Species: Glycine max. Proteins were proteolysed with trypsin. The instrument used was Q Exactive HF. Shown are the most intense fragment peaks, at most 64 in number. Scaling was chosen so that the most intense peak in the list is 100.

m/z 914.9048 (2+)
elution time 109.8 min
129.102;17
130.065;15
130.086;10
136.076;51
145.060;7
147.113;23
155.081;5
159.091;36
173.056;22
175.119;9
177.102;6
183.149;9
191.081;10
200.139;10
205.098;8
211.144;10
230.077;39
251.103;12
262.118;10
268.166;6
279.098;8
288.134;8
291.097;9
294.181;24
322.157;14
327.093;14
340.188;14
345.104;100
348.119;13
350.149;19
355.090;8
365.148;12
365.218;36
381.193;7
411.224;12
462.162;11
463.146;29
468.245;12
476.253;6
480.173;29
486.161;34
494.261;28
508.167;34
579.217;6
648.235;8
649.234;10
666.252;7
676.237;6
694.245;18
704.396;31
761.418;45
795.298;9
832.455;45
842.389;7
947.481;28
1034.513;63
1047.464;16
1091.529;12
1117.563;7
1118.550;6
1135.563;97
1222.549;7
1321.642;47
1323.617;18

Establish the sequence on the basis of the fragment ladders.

Precursor (2+) at m/z 914.9048: neutral mass 1827.795 Da.

y series, C-terminal residue first, counted from water plus a proton (19.018):
y1 147.113: +128.095 = K
y2 294.181: +147.068 = F
y3 365.218: +71.037 = A
y4 494.261: +129.043 = E
y6 704.396: +210.135 = a mass that would fit L/I + P
y7 761.418: +57.022 = G
y8 832.455: +71.037 = A
y9 947.481: +115.026 = D
y10 1034.513: +87.032 = S
y11 1135.563: +101.050 = T
y12 1321.642: +186.079 = W
Delta (MH+ - last y): 507.16 = an unassigned stretch

b series, read from the N-terminus, beginning at a proton (1.007):
b2 173.056: +172.049 = a mass that would fit D + G
b3 230.077: +57.021 = G
b4 345.104: +115.027 = D
b5 508.167: +163.063 = Y
b6 694.245: +186.078 = W
b7 795.298: +101.053 = T

From these steps alone: [gap 172.049]GDYWTSDAG[gap 210.135]EAFK.

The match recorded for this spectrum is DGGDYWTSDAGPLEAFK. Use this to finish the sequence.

DG accounts for the 172.049 gap (calc. 172.048).
PL accounts for the 210.135 gap (calc. 210.137).
Whole peptide: calculated 1827.795 Da, measured 1827.795.

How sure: 99%
Labelled peaks:
| m/z | ion |
|---|---|
| 147.113 | y1 |
| 294.181 | y2 |
| 365.218 | y3 |
| 494.261 | y4 |
| 704.396 | y6 |
| 761.418 | y7 |
| 832.455 | y8 |
| 947.481 | y9 |
| 1034.513 | y10 |
| 1135.563 | y11 |
| 1321.642 | y12 |
| 173.056 | b2 |
| 230.077 | b3 |
| 345.104 | b4 |
| 508.167 | b5 |
| 694.245 | b6 |
| 795.298 | b7 |
| 129.102 | y1-H2O |
| 130.086 | y1-NH3 |
| 476.253 | y4-H2O |
| 327.093 | b4-H2O |
| 676.237 | b6-H2O |
| 145.060 | a2 |
| 480.173 | a5 |
| 666.252 | a6 |
| 155.081 | int GP |
| 183.149 | int PL-CO |
| 211.144 | int PL |
| 251.103 | int DY-CO |
| 268.166 | int GPL |
| 279.098 | int DY |
| 288.134 | int WT |
| 322.157 | int YW-CO |
| 340.188 | int PLE |
| 350.149 | int YW |
| 411.224 | int PLEA |
| 136.076 | imm. Y |
| 159.091 | imm. W |